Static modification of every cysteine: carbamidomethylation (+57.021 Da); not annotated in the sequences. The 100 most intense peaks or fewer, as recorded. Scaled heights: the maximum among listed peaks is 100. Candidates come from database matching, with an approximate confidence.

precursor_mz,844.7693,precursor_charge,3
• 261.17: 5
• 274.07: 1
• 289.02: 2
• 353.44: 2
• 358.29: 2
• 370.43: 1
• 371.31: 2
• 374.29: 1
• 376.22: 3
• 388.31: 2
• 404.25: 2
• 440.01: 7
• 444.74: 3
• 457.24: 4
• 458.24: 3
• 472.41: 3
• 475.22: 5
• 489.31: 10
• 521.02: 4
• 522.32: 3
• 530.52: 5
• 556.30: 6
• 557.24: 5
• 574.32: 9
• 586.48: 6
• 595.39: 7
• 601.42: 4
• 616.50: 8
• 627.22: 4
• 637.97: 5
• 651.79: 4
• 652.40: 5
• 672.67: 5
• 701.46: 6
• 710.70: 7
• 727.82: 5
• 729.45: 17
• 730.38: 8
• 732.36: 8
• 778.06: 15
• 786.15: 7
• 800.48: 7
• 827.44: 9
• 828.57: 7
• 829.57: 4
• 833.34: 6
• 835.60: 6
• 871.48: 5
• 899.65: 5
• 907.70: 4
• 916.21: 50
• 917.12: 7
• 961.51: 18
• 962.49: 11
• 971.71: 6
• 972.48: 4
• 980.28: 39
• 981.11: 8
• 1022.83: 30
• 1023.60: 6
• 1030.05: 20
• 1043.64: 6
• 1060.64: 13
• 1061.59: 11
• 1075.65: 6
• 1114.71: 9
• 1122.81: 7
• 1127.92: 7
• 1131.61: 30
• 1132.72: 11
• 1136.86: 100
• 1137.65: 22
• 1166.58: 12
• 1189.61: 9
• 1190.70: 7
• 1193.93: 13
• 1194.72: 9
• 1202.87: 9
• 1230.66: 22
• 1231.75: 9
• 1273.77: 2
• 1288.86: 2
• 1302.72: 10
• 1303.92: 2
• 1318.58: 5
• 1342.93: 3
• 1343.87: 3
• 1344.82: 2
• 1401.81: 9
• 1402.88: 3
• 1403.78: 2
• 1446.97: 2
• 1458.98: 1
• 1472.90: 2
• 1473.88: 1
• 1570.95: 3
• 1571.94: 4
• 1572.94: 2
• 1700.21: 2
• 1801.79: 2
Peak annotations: [(376.22, "y3"), (489.31, "y4"), (732.36, "y6"), (961.51, "y8"), (1060.64, "y9"), (1131.61, "y10"), (1230.66, "y11"), (729.45, "y13^2"), (1570.95, "y14"), (786.15, "y14^2"), (916.21, "y16^2"), (980.28, "y17^2"), (1030.05, "y18^2"), (1122.81, "y20^2"), (1166.58, "y21^2"), (404.25, "b4"), (475.22, "b5"), (574.32, "b6"), (1075.65, "b10"), (1189.61, "b11"), (595.39, "b11^2"), (1302.72, "b12"), (651.79, "b12^2"), (1401.81, "b13"), (701.46, "b13^2"), (1472.90, "b14"), (1571.94, "b15"), (1022.83, "b19^2"), (1136.86, "b21^2"), (1193.93, "b22^2"), (1043.64, "y9-17"), (457.24, "b5-18"), (556.30, "b6-18"), (1061.59, "y9 M+1"), (1132.72, "y10 M+1"), (1190.70, "b11 M+1"), (1231.75, "y11 M+1"), (1402.88, "b13 M+1"), (1473.88, "b14 M+1"), (1572.94, "b15 M+1")]
Top candidate: SNSDAVKPYINIVAVNDKDLDNK
Confidence: 99%
Mods: none
Mass error: -0.3 ppm
Cleavages seen: 18 of 22
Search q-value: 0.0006
Source protein: Lipoprotein (NWMN_0428, A0A0H3K722)
Taxon: Staphylococcus aureus
Observed mass: 2531.286 Da
Residues the ladder does not order: S1-N2, P8-Y9, N16-D17, K18-D19

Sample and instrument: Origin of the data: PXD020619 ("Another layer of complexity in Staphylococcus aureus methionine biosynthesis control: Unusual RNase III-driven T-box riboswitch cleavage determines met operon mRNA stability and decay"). The origin of the sample is Staphylococcus aureus subsp. aureus str. Newman. The sample: strain: Newman; material: cells; medium: chemically defined medium without methionine; treatment: methionine addition after methionine deprivation; dose: 10 mM methionine. The protease used was trypsin. MS2 resolution: low (0.5 m/z tolerance).